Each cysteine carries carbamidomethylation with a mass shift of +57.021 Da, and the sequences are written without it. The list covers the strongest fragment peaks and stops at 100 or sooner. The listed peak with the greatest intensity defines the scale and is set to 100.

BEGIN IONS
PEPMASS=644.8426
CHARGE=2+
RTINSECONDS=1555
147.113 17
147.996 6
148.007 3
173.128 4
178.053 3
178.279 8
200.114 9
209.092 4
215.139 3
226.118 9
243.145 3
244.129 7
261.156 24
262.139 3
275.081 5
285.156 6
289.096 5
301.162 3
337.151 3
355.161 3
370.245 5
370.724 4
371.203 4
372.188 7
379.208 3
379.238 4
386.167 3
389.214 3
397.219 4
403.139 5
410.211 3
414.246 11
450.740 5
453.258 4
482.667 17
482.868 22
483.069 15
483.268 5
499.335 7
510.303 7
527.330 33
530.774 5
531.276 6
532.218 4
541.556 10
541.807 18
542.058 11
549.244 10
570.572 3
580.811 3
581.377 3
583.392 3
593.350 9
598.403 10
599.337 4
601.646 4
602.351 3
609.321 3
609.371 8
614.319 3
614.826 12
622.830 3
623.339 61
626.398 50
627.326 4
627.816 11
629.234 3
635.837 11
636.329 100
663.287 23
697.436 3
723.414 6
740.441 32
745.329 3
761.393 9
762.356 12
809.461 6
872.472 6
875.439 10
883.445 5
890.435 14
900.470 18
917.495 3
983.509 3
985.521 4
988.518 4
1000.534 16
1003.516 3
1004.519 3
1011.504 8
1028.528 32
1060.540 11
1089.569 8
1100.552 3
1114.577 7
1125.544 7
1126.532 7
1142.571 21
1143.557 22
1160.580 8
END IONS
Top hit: (+43.01)-RTLLVNCQNK
Estimated probability: 90%
Chemical formula: C52H93N19O17S | Calculated monoisotopic mass: 1287.6718 Da | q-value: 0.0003 | Neutral mass: 1287.671 Da
Ions assigned: 147.113 is y1, 200.114 is b1, 215.139 is int. TL, 243.145 is y2-H2O, 244.129 is y2-NH3, 261.156 is y2, 275.081 is int. NC, 289.096 is int. CQ, 301.162 is b2, 370.724 is b6++, 371.203 is y3-H2O, 372.188 is y3-NH3, 389.214 is y3, 397.219 is b3-NH3, 403.139 is int. NCQ, 414.246 is b3, 450.740 is b7++, 499.335 is a4, 510.303 is b4-NH3, 527.330 is b4, 532.218 is y4-NH3, 549.244 is y4, 598.403 is a5, 609.371 is b5-NH3, 626.398 is b5, 635.837 is precursor-H2O++, 636.329 is precursor-NH3++, 663.287 is y5, 723.414 is b6-NH3, 740.441 is b6, 745.329 is y6-NH3, 762.356 is y6, 872.472 is a7, 875.439 is y7, 883.445 is b7-NH3, 900.470 is b7, 988.518 is y8, 1000.534 is a8, 1011.504 is b8-NH3, 1028.528 is b8, 1089.569 is y9, 1114.577 is a9, 1125.544 is b9-NH3, 1142.571 is b9

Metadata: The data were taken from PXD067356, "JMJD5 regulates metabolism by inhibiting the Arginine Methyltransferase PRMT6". Species in the dataset: Homo sapiens and Mus musculus. Experimental condition: genotype: JMJD5 catalytically dead mutant. Digestion protease: trypsin. Instrument and fragmentation method: Orbitrap Fusion Lumos, HCD.